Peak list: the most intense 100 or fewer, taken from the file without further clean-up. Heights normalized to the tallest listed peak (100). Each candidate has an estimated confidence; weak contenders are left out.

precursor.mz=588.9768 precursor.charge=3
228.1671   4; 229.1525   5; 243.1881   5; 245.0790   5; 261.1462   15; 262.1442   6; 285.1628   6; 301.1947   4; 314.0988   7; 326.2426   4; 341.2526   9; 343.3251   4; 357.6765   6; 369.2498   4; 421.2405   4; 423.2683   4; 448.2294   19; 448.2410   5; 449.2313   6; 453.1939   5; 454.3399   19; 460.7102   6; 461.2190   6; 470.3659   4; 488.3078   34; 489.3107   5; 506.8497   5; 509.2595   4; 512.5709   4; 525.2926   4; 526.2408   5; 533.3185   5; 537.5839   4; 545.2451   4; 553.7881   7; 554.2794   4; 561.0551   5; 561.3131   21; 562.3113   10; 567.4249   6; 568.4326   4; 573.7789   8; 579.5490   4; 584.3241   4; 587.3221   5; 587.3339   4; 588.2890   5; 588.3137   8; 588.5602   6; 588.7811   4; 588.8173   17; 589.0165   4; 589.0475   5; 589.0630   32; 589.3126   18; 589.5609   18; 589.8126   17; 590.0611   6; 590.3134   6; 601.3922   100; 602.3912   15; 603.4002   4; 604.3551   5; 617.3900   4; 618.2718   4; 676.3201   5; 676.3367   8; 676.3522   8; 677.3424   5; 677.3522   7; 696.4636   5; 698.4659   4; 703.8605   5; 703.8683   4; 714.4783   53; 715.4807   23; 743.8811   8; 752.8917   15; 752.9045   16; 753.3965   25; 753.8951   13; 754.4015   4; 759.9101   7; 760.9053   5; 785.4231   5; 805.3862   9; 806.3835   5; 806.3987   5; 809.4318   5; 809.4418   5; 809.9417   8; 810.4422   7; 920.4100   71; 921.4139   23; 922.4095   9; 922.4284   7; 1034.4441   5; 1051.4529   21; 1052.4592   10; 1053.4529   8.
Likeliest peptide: RQYLDEDMLLKVLE [99%]
Matched intensity: 61%
Protein: Secretogranin-2 (Scg2, Q03517)
Residues: 582-595
Taxon: Mus musculus
Peak assignments:
| m/z | ion |
|---|---|
| 261.1462 | y2+ |
| 488.3078 | y4+ |
| 601.3922 | y5+ |
| 301.1947 | y5++ |
| 714.4783 | y6+ |
| 423.2683 | y7++ |
| 285.1628 | b2+ |
| 448.2294 | b3+ |
| 561.3131 | b4+ |
| 676.3367 | b5+ |
| 805.3862 | b6+ |
| 920.4100 | b7+ |
| 460.7102 | b7++ |
| 1051.4529 | b8+ |
| 752.8917 | b12++ |
| 809.4418 | b13++ |
| 696.4636 | y6-H2O+ |
| 1034.4441 | b8-NH3+ |
| 743.8811 | b12-H2O++ |
| 533.3185 | a4+ |
| 245.0790 | int. DE |
| 341.2526 | int. LKV |
| 454.3399 | int. LLKV |
| 449.2313 | b3+ M+1 |
| 489.3107 | y4+ M+1 |
| 562.3113 | b4+ M+1 |
| 602.3912 | y5+ M+1 |
| 603.4002 | y5+ M+2 |
| 677.3424 | b5+ M+1 |
| 715.4807 | y6+ M+1 |
| 753.3965 | b12++ M+1 |
| 753.8951 | b12++ M+2 |
| 754.4015 | b12++ M+3 |
| 806.3835 | b6+ M+1 |
| 809.9417 | b13++ M+1 |
| 810.4422 | b13++ M+2 |
| 921.4139 | b7+ M+1 |
| 922.4095 | b7+ M+2 |
| 1052.4592 | b8+ M+1 |

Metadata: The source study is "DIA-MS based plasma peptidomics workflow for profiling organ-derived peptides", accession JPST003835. Sampled organism(s): Mus musculus. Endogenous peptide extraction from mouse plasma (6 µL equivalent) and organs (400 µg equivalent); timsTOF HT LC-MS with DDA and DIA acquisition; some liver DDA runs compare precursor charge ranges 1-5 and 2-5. The sample: material: cerebellum; extract: endogenous peptide extract. No digest: the peptides were measured without adding a protease. Mass spectrometer: timsTOF HT.